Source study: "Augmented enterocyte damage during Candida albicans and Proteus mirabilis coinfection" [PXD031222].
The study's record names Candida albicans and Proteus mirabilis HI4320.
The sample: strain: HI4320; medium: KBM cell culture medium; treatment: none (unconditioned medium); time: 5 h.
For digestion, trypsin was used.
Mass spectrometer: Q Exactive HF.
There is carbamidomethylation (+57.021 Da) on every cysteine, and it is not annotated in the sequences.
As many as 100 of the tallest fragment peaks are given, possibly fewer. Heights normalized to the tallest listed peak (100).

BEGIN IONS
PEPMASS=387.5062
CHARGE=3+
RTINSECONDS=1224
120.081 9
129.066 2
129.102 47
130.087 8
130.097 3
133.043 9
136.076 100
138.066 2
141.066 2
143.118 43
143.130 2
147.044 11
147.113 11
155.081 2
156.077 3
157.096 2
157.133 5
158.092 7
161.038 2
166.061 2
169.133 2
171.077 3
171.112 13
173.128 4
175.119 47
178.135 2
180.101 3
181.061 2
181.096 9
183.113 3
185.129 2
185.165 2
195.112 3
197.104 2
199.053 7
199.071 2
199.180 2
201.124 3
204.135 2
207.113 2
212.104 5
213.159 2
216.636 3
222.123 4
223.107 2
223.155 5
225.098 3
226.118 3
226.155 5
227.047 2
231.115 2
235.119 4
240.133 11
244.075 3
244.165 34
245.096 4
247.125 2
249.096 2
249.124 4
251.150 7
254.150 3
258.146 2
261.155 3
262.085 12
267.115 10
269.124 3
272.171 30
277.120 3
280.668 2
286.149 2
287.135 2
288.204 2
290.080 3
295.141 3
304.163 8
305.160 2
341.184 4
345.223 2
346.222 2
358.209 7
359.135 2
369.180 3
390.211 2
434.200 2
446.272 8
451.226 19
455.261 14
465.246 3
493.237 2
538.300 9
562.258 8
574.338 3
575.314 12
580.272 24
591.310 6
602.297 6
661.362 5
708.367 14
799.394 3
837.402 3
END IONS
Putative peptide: YCEKEFER [99%]
Modifications: only the fixed ones; Chemical formula: C50H73N13O17S; Mass error: -0.0 ppm; Share of listed intensity explained: 35%; Backbone bonds with an ion: 6 of 7; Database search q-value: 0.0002; From protein: Aspartate carbamoyltransferase regulatory chain (pyrI, B4F2M1); Measured neutral mass: 1159.497 Da
Fragment annotation: 175.12 is y1 +R, 304.16 is y2 +E, 451.23 is y3 +F, 226.12 is y3^2, 580.27 is y4 +E, 708.37 is y5 +K, 837.40 is y6 +E, 158.09 is y1-NH3, 286.15 is y2-H2O, 287.14 is y2-NH3, 434.20 is y3-NH3, 562.26 is y4-H2O, 120.08 is F immonium, 133.04 is C(cam) immonium, 136.08 is Y immonium